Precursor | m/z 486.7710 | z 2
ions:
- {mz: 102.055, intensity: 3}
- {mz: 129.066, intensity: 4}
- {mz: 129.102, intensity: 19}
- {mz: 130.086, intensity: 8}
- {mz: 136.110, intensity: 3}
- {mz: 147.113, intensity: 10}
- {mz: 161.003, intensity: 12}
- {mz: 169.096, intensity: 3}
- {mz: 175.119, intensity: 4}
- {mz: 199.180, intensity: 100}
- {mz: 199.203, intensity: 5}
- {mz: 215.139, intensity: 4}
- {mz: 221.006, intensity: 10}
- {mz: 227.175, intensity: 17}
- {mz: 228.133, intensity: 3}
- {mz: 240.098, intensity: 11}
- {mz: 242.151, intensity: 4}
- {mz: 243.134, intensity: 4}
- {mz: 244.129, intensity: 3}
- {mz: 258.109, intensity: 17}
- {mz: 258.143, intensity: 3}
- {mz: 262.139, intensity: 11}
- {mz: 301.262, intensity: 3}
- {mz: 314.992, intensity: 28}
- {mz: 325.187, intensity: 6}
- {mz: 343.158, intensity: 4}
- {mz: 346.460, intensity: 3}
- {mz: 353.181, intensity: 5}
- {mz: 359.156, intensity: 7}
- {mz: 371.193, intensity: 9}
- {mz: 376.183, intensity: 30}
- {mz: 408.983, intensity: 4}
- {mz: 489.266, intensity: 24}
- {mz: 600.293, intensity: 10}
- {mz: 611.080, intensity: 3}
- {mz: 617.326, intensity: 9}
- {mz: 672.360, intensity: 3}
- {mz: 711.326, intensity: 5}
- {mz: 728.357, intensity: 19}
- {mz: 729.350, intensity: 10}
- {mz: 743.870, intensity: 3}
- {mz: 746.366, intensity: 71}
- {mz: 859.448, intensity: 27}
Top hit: IIEQINDK
Match probability: 0.99
PTMs: none
Precursor mass error: -1.3 ppm
Intensity explained: 79%
Backbone bonds with an ion: 7 of 7
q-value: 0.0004
Neutral mass: 971.527 Da
Order not fixed by the main ion series: none
Peak identities: {"199.180": "a2+", "746.366": "y6+", "376.183": "y3+", "859.448": "y7+", "489.266": "y4+", "728.357": "y6-H2O+", "129.102": "y1-H2O+", "227.175": "b2+", "258.109": "EQ internal", "262.139": "y2+", "240.098": "EQ-H2O internal", "600.293": "y5-NH3+", "147.113": "y1+", "617.326": "y5+", "371.193": "IEQ internal", "130.086": "y1-NH3+", "359.156": "y3-NH3+", "353.181": "IEQ-H2O internal", "243.134": "IE internal", "343.158": "IND internal", "242.151": "QI internal", "215.139": "IE-CO internal", "244.129": "y2-H2O+", "102.055": "immonium E", "228.133": "IN internal"}

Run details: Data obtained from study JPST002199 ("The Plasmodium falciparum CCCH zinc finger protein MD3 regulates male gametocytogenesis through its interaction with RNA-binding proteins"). Sample conditions: organism: Plasmodium falciparum. For digestion, trypsin was used. Fragmentation mode: HCD.